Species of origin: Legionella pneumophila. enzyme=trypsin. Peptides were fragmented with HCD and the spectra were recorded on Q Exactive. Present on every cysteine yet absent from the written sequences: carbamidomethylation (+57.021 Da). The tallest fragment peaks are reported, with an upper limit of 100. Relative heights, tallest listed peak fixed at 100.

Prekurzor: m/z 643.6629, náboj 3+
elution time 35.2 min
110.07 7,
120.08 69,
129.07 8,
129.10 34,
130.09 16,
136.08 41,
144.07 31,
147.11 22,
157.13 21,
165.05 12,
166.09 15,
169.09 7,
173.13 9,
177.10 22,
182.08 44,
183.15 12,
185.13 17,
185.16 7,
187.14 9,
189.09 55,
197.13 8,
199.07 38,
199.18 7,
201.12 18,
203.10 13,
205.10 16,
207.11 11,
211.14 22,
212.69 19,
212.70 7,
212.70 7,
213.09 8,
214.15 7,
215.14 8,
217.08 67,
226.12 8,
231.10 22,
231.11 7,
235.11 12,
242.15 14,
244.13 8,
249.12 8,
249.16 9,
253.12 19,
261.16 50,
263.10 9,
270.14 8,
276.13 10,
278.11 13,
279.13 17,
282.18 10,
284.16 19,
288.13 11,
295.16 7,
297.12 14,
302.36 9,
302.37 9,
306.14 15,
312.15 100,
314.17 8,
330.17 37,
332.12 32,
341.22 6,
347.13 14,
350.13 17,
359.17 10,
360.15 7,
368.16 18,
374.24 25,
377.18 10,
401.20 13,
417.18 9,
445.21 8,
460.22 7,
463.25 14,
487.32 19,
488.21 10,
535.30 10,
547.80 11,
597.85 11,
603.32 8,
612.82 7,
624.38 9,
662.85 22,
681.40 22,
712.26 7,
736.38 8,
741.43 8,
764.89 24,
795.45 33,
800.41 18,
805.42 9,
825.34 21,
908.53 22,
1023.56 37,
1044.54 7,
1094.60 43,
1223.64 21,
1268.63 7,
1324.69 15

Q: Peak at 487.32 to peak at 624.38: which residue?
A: Delta = 137.06; match: histidine (H) (residue mass 137.06).

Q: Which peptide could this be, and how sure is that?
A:
1. DTLAGFTEADLNGHLINK [confident, 99%]

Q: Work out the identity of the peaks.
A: imm. H = 110.07; imm. F = 120.08; int AG = 129.07; y1-H2O = 129.10; y1-NH3 = 130.09; y1 = 147.11; int LA-CO = 157.13; int GF-CO = 177.10; int LA = 185.13; int TL-CO = 187.14; a2 = 189.09; int TL-H2O = 197.13; b2-H2O = 199.07; int TE-CO = 203.10; int GF = 205.10; int TE-H2O = 213.09; int TL = 215.14; b2 = 217.08; int TE = 231.10; int FT-H2O = 231.11; int LAG = 242.15; y2-NH3 = 244.13; int FT = 249.12; y2 = 261.16; int AGF = 276.13; int GFT-H2O = 288.13; int GFT = 306.14; b3-H2O = 312.15; b3 = 330.17; int LIN = 341.22; y3 = 374.24; int AGFT = 377.18; b4 = 401.20; y4 = 487.32; y10^2+ = 547.80; y11-H2O^2+ = 603.32; y5 = 624.38; y12^2+ = 662.85; y6 = 681.40; y13^2+ = 736.38; y14^2+ = 764.89; y7 = 795.45; y15^2+ = 800.41; y8 = 908.53; y9 = 1023.56; y10 = 1094.60; y11 = 1223.64; y12 = 1324.69

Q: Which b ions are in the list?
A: b2, b3 and b4.

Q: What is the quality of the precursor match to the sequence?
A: The expected m/z is 643.6619, making the error +1.5 ppm.

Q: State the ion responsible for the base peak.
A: m/z 312.15 is assigned as b3-H2O, that is, the first 3 residues (DTL), charge 1+ after loss of water.

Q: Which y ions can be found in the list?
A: y1, y2, y3, y4, y5, y6, y7, y8, y9, y10, y11, y12, y13, y14 and y15.